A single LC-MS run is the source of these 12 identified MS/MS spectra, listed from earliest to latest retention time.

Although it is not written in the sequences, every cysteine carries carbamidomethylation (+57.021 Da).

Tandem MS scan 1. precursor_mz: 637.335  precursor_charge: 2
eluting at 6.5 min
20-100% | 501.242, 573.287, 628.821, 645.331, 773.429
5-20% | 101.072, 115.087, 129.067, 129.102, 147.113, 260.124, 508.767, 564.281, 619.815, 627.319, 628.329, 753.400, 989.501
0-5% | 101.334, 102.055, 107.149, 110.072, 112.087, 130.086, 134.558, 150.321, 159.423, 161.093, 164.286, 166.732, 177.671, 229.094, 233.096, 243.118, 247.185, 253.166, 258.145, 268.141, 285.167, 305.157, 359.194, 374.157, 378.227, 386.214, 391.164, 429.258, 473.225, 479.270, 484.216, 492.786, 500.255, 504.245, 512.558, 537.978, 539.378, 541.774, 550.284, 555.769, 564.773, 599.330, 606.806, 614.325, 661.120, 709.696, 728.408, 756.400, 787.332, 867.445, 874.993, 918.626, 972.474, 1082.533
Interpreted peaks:
ion	m/z
y(1) +K	147.113
y(4) +NNE	504.245
y(6) +LR	773.429
y(8) +TD	989.501
b(2) +GA	129.067
b(3) +R	285.167
b(4) +T	386.214
b(5) +D	501.242
b(6) +L	614.325
b(10)(2+)	564.281
y(1)-H2O	129.102
y(1)-NH3	130.086
y(2)-H2O	258.145
y(6)-NH3	756.400
y(8)-NH3	972.474
b(3)-NH3	268.141
b(5)-NH3	484.216
b(7)-NH3	753.400
b(8)-NH3	867.445
b(10)-NH3(2+)	555.769
a(2)	101.072
p-H2O(2+)	628.329
p-NH3(2+)	628.821
internal NN	229.094
immonium E	102.055
immonium R-NH3	112.087
Candidate sequences:
- GARTDLRNNEK [high]
Calculated mass: 1272.6535 Da
Intensity explained: 50%
Measured neutral mass: 1272.655 Da

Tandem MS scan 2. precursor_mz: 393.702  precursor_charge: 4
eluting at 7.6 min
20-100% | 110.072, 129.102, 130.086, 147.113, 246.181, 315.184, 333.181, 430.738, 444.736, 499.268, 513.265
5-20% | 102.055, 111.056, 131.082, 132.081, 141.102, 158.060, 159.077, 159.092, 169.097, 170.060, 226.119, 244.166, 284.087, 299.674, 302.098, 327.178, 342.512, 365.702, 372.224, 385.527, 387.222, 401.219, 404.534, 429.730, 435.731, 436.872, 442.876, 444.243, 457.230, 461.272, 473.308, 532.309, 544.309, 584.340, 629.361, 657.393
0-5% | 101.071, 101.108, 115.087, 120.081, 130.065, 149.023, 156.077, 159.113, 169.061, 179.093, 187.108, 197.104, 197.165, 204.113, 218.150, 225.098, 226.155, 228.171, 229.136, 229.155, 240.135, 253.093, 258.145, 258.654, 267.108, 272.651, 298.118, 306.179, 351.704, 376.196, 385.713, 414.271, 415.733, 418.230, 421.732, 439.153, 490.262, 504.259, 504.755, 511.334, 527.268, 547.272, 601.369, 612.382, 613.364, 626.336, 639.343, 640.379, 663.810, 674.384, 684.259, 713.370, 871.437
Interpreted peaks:
ion	m/z
y(1) +K	147.113
y(2) +V	246.181
y(4) +GD	418.230
y(5) +E	547.272
b(4)(2+)	229.136
b(5)(2+) +S	272.651
b(7)(2+) +VS	365.702
b(8)(2+) +A	401.219
b(9)(2+) +S	444.736
b(10)(2+) +H	513.265
b(10)(3+)	342.512
b(11)(3+) +E	385.527
b(12)(3+) +G	404.534
b(13)(2+) +D	663.810
b(13)(3+)	442.876
y(1)-H2O	129.102
y(1)-NH3	130.086
y(2)-H2O	228.171
y(2)-NH3	229.155
b(5)-NH3	527.268
b(6)-NH3	626.336
b(7)-NH3	713.370
b(9)-NH3	871.437
b(9)-H2O(2+)	435.731
b(10)-H2O(2+)	504.259
b(10)-NH3(2+)	504.755
internal SA-CO	131.082
internal SA	159.077
internal SV-CO	159.113
internal SV-H2O	169.097
internal SV	187.108
internal SH-CO	197.104
internal SH	225.098
internal VSA-H2O	240.135
internal VSA	258.145
internal HE	267.108
internal EGD-H2O	284.087
internal EGD	302.098
internal HEGD	439.153
immonium K	101.108
immonium E	102.055
immonium H	110.072
Candidate sequences:
- GSRRSVSASHEGDVK [high]
Calculated mass: 1570.7812 Da
Intensity explained: 59%
Measured neutral mass: 1570.779 Da

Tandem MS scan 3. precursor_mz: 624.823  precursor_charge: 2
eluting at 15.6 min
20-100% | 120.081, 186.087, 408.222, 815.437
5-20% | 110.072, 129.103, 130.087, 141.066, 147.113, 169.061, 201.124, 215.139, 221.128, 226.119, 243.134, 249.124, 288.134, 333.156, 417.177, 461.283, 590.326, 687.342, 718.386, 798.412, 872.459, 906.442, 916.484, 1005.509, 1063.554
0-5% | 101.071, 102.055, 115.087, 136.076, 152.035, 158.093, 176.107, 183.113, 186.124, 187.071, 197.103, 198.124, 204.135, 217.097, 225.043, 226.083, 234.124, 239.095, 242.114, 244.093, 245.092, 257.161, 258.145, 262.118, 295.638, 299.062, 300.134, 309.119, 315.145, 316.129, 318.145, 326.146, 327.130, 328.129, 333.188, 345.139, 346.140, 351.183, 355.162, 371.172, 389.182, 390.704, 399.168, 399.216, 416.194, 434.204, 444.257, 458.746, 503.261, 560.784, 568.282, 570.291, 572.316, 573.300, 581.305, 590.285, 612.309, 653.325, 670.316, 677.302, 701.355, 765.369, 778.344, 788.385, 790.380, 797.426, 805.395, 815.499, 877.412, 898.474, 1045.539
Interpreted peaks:
ion	m/z
y(1) +K	147.113
y(2) +G	204.135
y(4) +TR	461.283
y(5) +E	590.326
y(6) +Q	718.386
y(7) +P	815.437
y(7)(2+)	408.222
y(8) +T	916.484
y(8)(2+)	458.746
y(9) +F	1063.554
b(2) +AN	186.087
b(3) +F	333.156
b(4) +T	434.204
y(1)-H2O	129.103
y(1)-NH3	130.087
y(2)-H2O	186.124
y(4)-NH3	444.257
y(5)-H2O	572.316
y(5)-NH3	573.300
y(6)-NH3	701.355
y(6)-NH3(2+)	351.183
y(7)-H2O	797.426
y(7)-NH3	798.412
y(7)-H2O(2+)	399.216
y(8)-H2O	898.474
y(9)-H2O	1045.539
b(2)-NH3	169.061
b(3)-H2O	315.145
b(3)-NH3	316.129
b(4)-H2O	416.194
b(4)-NH3	417.177
a(2)	158.093
internal PQ-CO	198.124
internal FT-CO	221.128
internal PQ	226.119
internal NF-CO	234.124
internal FT	249.124
internal NF	262.118
internal PQE	355.162
internal PQETR	612.309
immonium Q	101.071
immonium E	102.055
immonium F	120.081
Candidate sequences:
- ANFTPQETRGK [high]
Calculated mass: 1247.6258 Da
Intensity explained: 66%
Measured neutral mass: 1247.631 Da

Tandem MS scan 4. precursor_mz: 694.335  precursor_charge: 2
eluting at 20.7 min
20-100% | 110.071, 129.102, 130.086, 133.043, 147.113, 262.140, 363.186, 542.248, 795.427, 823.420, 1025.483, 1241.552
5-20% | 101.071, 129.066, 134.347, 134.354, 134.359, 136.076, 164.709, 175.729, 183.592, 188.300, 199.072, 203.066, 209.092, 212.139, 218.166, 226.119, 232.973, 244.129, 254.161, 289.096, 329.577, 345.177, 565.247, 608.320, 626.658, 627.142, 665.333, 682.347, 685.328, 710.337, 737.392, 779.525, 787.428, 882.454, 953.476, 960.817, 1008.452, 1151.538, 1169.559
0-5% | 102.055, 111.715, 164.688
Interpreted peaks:
ion	m/z
y(1) +K	147.113
y(2) +D	262.140
y(3) +T	363.186
y(5) +SD	565.247
b(2) +GA	129.066
b(3) +C	289.096
b(5) +PR	542.248
b(7) +PA	710.337
b(8) +I	823.420
b(10) +SD	1025.483
b(12) +TD	1241.552
y(1)-H2O	129.102
y(1)-NH3	130.086
y(2)-H2O	244.129
y(3)-H2O	345.177
b(10)-NH3	1008.452
a(2)	101.071
a(7)	682.347
a(8)	795.427
p-H2O(2+)	685.328
internal SD	203.066
internal PR	254.161
immonium C(cam)	133.043
Candidate sequences:
- GACPRPAISDTDK [high]
Calculated mass: 1386.6562 Da
Intensity explained: 77%
Measured neutral mass: 1386.655 Da

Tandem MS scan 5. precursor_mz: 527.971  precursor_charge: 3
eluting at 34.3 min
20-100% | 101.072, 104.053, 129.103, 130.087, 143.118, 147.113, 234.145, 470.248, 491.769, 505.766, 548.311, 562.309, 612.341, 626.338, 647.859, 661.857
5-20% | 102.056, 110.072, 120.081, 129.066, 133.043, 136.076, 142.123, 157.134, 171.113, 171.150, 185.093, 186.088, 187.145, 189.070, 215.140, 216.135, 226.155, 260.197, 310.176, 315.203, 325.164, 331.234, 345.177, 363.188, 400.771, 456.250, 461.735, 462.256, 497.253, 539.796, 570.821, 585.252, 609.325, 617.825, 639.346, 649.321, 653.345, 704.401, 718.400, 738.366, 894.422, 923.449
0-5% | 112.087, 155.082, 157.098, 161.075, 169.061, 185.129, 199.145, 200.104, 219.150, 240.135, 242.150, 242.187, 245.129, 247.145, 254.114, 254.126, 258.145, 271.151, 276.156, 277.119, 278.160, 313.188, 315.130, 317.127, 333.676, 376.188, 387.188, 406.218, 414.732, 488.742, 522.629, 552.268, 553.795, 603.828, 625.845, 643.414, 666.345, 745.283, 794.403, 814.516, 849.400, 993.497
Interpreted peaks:
ion	m/z
y(1) +K	147.113
y(2) +L	260.197
y(3) +A	331.234
y(6) +ALQ	643.414
b(2) +NR	271.151
b(4)(2+) +QR	278.160
b(7)(2+) +QAG	406.218
b(8)(2+) +Q	470.248
b(9)(2+) +A	505.766
b(10)(2+) +L	562.309
b(11)(2+) +Q	626.338
b(12)(2+) +A	661.857
b(13)(2+) +L	718.400
y(1)-H2O	129.103
y(1)-NH3	130.087
y(2)-H2O	242.187
b(2)-NH3	254.126
b(5)-NH3	666.345
b(5)-NH3(2+)	333.676
b(7)-NH3	794.403
b(8)-NH3(2+)	461.735
b(9)-NH3	993.497
b(9)-NH3(2+)	497.253
b(10)-NH3(2+)	553.795
b(11)-NH3(2+)	617.825
b(12)-NH3(2+)	653.345
internal AG	129.066
internal AL-CO	157.134
internal AL	185.129
internal GQ	186.088
internal QA	200.104
internal LQ	242.150
internal QAL	313.188
immonium Q	101.072
immonium R-NH3	112.087
Candidate sequences:
- NRQRQAGQALQALK [high]
Calculated mass: 1580.8859 Da
Intensity explained: 51%
Measured neutral mass: 1580.891 Da

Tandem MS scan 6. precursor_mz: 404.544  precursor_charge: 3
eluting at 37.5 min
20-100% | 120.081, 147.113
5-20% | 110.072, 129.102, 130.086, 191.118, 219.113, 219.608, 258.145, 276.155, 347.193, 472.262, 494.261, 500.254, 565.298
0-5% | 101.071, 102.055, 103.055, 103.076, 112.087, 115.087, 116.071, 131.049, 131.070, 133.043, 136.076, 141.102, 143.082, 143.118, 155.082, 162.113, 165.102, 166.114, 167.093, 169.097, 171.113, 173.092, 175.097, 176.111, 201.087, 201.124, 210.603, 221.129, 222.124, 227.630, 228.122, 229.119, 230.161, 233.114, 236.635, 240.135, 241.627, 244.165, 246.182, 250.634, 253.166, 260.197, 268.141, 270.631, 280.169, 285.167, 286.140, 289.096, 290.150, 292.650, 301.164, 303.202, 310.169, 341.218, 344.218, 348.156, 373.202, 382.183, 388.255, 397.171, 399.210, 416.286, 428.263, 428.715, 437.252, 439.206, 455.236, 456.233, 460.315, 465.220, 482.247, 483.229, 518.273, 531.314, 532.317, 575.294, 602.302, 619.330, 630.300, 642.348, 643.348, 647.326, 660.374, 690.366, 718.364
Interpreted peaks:
ion	m/z
y(1) +K	147.113
y(2) +E	276.155
y(3) +A	347.193
y(4) +F	494.261
y(5) +A	565.298
b(2) +QR	285.167
b(3) +N	399.210
b(4) +T	500.254
b(4)(2+)	250.634
b(5) +F	647.326
b(6) +A	718.364
y(1)-H2O	129.102
y(1)-NH3	130.086
y(2)-H2O	258.145
b(2)-NH3	268.141
b(3)-NH3	382.183
b(4)-H2O	482.247
b(4)-NH3	483.229
b(4)-H2O(2+)	241.627
b(5)-NH3	630.300
a(1)	101.071
a(4)	472.262
a(5)	619.330
a(6)	690.366
internal AE-CO	173.092
internal FA-CO	191.118
internal AE	201.087
internal FA	219.113
internal AFA	290.150
internal FAE	348.156
immonium E	102.055
immonium R-NH3	112.087
immonium F	120.081
Candidate sequences:
- QRNTFAFAEK [high]
Calculated mass: 1210.6095 Da
Intensity explained: 67%
Measured neutral mass: 1210.610 Da

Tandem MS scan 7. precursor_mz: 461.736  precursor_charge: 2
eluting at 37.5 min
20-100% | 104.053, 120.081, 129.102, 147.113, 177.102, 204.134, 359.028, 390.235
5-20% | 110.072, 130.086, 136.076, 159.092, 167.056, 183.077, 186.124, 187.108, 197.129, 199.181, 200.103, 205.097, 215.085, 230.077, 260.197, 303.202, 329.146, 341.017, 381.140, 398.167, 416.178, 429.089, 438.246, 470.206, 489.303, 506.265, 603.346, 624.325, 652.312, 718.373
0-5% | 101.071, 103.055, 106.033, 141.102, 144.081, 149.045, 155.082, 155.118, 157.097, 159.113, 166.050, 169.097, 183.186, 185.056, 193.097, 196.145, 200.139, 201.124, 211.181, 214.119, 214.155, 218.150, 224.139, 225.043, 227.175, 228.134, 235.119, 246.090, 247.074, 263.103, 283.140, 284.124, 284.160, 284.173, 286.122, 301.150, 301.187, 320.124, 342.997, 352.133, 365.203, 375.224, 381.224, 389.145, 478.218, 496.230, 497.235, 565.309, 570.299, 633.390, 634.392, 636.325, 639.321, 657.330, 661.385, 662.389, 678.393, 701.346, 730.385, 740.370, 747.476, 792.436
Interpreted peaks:
ion	m/z
y(1) +K	147.113
y(2) +G	204.134
y(3) +V	303.202
y(4) +S	390.235
y(5) +V	489.303
y(6) +N	603.346
y(7) +D	718.373
b(2) +GF	205.097
b(3) +D	320.124
y(1)-H2O	129.102
y(1)-NH3	130.086
y(2)-H2O	186.124
y(2)-NH3	187.108
y(7)-NH3	701.346
a(2)	177.102
internal NVS-H2O	283.140
internal NVS	301.150
internal DNV	329.146
internal DNVS	416.178
immonium F	120.081
Candidate sequences:
- GFDNVSVGK [high]
Calculated mass: 921.4556 Da
Intensity explained: 46%
Measured neutral mass: 921.457 Da

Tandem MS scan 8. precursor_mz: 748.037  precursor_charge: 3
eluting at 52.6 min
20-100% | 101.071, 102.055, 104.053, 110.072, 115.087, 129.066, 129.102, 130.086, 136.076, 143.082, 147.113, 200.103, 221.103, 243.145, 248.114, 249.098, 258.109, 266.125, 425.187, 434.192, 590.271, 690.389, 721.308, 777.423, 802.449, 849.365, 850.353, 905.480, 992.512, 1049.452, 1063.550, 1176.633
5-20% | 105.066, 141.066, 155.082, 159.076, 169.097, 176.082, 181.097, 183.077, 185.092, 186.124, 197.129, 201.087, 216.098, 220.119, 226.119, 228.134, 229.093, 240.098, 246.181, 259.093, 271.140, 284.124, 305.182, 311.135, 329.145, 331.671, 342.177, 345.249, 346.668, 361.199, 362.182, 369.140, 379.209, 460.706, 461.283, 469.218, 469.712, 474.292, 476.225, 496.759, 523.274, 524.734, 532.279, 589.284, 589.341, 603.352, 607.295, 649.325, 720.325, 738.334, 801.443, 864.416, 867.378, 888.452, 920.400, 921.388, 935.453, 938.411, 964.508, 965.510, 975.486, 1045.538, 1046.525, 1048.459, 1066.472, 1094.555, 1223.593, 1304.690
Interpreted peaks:
ion	m/z
y(1) +K	147.113
y(3) +TG	305.182
y(4) +R	461.283
y(5) +Q	589.341
y(6) +T	690.389
y(7) +S	777.423
y(8) +Q	905.480
y(9) +S	992.512
y(9)(2+)	496.759
y(10) +A	1063.550
y(10)(2+)	532.279
y(11) +L	1176.633
y(12) +Q	1304.690
b(2) +QH	266.125
b(3) +L	379.209
b(5) +NN	607.295
b(6) +M	738.334
b(7) +E	867.378
b(7)(2+)	434.192
b(8) +A	938.411
b(8)(2+)	469.712
b(9) +Q	1066.472
y(1)-H2O	129.102
y(1)-NH3	130.086
y(2)-H2O	186.124
y(8)-NH3	888.452
y(9)-NH3	975.486
y(10)-H2O	1045.538
y(10)-NH3	1046.525
y(10)-H2O(2+)	523.274
b(2)-H2O	248.114
b(2)-NH3	249.098
b(3)-H2O	361.199
b(3)-NH3	362.182
b(4)-NH3	476.225
b(5)-H2O	589.284
b(5)-NH3	590.271
b(6)-H2O	720.325
b(6)-NH3	721.308
b(7)-H2O	849.365
b(7)-NH3	850.353
b(7)-H2O(2+)	425.187
b(8)-H2O	920.400
b(8)-NH3	921.388
b(8)-H2O(2+)	460.706
b(9)-H2O	1048.459
b(9)-NH3	1049.452
b(9)-H2O(2+)	524.734
a(1)	101.071
internal AS-H2O	141.066
internal AS	159.076
internal EA-H2O	183.077
internal AQ	200.103
internal EA	201.087
internal SQ	216.098
internal LN	228.134
internal NN	229.093
internal EAQ-H2O	311.135
internal EAQ	329.145
internal LNN	342.177
immonium E	102.055
immonium M	104.053
immonium H	110.072
Candidate sequences:
- QHLNNMEAQLASQSTQRTGK [high]
Calculated mass: 2241.0920 Da
Intensity explained: 74%
Measured neutral mass: 2241.089 Da

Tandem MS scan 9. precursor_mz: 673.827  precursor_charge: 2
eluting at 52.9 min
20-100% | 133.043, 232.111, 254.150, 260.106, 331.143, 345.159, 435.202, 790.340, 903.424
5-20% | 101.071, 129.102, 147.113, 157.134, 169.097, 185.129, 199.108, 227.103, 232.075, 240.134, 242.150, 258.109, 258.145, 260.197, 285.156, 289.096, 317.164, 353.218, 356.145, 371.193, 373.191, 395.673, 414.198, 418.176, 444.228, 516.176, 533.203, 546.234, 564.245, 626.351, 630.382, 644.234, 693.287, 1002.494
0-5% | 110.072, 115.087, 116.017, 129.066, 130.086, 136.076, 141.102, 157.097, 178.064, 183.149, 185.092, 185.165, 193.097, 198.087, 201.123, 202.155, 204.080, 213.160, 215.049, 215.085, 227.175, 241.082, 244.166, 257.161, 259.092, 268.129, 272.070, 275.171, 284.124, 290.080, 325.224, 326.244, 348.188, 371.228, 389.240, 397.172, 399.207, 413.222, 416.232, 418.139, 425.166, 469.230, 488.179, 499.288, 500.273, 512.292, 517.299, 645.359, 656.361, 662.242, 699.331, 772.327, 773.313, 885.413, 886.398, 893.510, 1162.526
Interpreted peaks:
ion	m/z
y(1) +K	147.113
y(2) +Q	275.171
y(3) +C	435.202
y(4) +E	564.245
y(5) +E	693.287
y(6) +P	790.340
y(6)(2+)	395.673
y(7) +L	903.424
y(8) +V	1002.494
y(9) +C	1162.526
b(2) +IA	185.129
b(3) +C	345.159
b(4) +V	444.228
y(1)-H2O	129.102
y(1)-NH3	130.086
y(2)-H2O	257.161
y(2)-NH3	258.145
y(3)-NH3	418.176
y(4)-H2O	546.234
y(6)-H2O	772.327
y(6)-NH3	773.313
y(7)-H2O	885.413
y(7)-NH3	886.398
a(2)	157.134
a(3)	317.164
a(4)	416.232
internal ACV	331.143
internal PEE	356.145
internal CVL	373.191
internal ECQ	418.139
internal LPEE	469.230
internal PEEC	516.176
internal PEECQ	644.234
immonium Q	101.071
immonium C(cam)	133.043
Candidate sequences:
- IACVLPEECQK [high]
Calculated mass: 1345.6370 Da
Intensity explained: 55%
Measured neutral mass: 1345.639 Da

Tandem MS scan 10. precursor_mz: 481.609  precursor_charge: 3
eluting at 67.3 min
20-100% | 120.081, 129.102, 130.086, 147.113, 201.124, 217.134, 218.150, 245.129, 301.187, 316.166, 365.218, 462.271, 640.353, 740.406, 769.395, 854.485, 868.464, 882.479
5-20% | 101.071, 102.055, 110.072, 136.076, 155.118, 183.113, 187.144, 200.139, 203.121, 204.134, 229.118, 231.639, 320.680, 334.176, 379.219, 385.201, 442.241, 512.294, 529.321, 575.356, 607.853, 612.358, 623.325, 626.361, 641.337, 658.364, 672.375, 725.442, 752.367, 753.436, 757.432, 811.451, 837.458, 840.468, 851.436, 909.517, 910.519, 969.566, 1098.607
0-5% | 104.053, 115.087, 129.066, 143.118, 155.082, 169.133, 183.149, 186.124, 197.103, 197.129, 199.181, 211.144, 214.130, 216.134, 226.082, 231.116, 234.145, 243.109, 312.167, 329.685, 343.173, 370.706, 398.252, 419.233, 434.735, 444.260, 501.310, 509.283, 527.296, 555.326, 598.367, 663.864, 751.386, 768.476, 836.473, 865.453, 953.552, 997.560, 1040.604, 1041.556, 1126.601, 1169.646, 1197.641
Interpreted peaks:
ion	m/z
y(1) +K	147.113
y(2) +A	218.150
y(3) +F	365.218
y(3)(2+)	183.113
y(4) +P	462.271
y(4)(2+)	231.639
y(5) +I	575.356
y(11)(2+)	607.853
y(12)(2+) +E	672.375
b(2) +VE	229.118
b(4) +GR	442.241
b(5) +L	555.326
b(6) +A	626.361
b(7) +N	740.406
b(7)(2+)	370.706
b(8) +Q	868.464
b(8)(2+)	434.735
y(1)-H2O	129.102
y(1)-NH3	130.086
y(2)-H2O	200.139
y(4)-H2O	444.260
y(12)-NH3(2+)	663.864
b(8)-NH3	851.436
a(2)	201.124
a(6)	598.367
a(8)	840.468
internal IP-CO	183.149
internal IP	211.144
internal GR	214.130
internal PF-CO	217.134
internal NQ	243.109
internal PF	245.129
internal PFA	316.166
internal EGR	343.173
internal GRLA	398.252
immonium Q	101.071
immonium E	102.055
immonium F	120.081
Candidate sequences:
- VEGRLANQIPFAK [high]
Calculated mass: 1441.8041 Da
Intensity explained: 59%
Measured neutral mass: 1441.805 Da

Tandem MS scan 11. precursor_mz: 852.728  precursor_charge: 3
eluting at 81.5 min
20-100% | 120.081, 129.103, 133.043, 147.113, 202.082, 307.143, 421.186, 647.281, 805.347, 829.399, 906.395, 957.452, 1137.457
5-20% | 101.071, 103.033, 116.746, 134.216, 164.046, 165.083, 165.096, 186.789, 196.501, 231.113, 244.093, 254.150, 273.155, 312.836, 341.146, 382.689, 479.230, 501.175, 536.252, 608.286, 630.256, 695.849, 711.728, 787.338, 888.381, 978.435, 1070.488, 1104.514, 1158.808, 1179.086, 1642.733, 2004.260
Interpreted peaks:
ion	m/z
y(1) +K	147.113
y(2) +C	307.143
y(3) +N	421.186
y(5) +PE	647.281
y(7) +GT	805.347
y(8) +T	906.395
y(10) +CA	1137.457
b(7)	829.399
b(8) +Q	957.452
b(8)(2+)	479.230
b(9) +F	1104.514
y(1)-H2O	129.103
y(5)-NH3	630.256
y(7)-H2O	787.338
y(8)-H2O	888.381
internal DQ	244.093
internal PEN	341.146
internal PENC	501.175
immonium Q	101.071
immonium F	120.081
immonium C(cam)	133.043
Candidate sequences:
- IRNACVDQFTTLCATGTPENCK [fairly high]
Calculated mass: 2555.1567 Da
Intensity explained: 70%
Measured neutral mass: 2555.162 Da

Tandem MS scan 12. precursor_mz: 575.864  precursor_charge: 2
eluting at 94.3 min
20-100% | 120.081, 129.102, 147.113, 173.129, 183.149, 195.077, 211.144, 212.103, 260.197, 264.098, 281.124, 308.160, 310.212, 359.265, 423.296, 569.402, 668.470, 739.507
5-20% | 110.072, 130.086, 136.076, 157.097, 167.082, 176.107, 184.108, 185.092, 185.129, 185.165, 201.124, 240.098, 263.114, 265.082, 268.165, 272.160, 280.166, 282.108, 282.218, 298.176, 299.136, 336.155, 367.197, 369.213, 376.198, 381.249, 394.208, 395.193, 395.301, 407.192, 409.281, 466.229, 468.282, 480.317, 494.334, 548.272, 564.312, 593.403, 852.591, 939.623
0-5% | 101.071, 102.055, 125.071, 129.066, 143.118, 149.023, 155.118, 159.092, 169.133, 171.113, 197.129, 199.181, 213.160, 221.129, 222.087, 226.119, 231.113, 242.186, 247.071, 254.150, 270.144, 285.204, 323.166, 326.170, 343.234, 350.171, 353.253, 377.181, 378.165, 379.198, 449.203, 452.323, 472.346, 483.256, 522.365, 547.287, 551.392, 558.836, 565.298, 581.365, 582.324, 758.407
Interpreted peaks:
ion	m/z
y(1) +K	147.113
y(2) +L	260.197
y(3) +V	359.265
y(4) +I	472.346
y(5) +P	569.402
y(5)(2+)	285.204
y(6) +V	668.470
y(7) +A	739.507
y(8) +I	852.591
y(9) +S	939.623
b(2) +NP	212.103
b(3) +S	299.136
b(5) +IA	483.256
b(6) +V	582.324
y(1)-H2O	129.102
y(1)-NH3	130.086
y(2)-H2O	242.186
b(2)-NH3	195.077
b(3)-H2O	281.124
b(3)-NH3	282.108
b(4)-H2O	394.208
b(4)-NH3	395.193
b(5)-NH3	466.229
b(6)-H2O	564.312
b(6)-NH3	565.298
a(2)	184.108
internal AV-CO	143.118
internal PS-CO	157.097
internal PS-H2O	167.082
internal VP-CO	169.133
internal AV	171.113
internal SI-CO	173.129
internal PI-CO	183.149
internal PS	185.092
internal IA	185.129
internal IV-CO	185.165
internal VP	197.129
internal SI	201.124
internal PI	211.144
internal IV	213.160
internal SIA-H2O	254.150
internal AVP	268.165
internal SIA	272.160
internal PSI-H2O	280.166
internal PSI	298.176
internal VPI	310.212
internal PSIA	369.213
internal IAVP	381.249
internal VPIV	409.281
internal PIVL	423.296
internal PSIAV	468.282
Candidate sequences:
- NPSIAVPIVLK [high]
Calculated mass: 1149.7121 Da
Intensity explained: 73%
Measured neutral mass: 1149.713 Da

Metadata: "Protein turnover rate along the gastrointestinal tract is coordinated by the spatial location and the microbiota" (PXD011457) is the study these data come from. Source organism: Mus musculus. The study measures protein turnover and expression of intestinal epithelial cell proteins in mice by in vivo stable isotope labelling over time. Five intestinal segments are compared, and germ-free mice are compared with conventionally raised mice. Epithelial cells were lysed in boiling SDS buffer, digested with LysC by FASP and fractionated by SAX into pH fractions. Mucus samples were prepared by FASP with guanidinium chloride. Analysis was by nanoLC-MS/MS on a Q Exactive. Recorded for this sample: fraction: SAX fraction pH 11. Acquired with HCD fragmentation.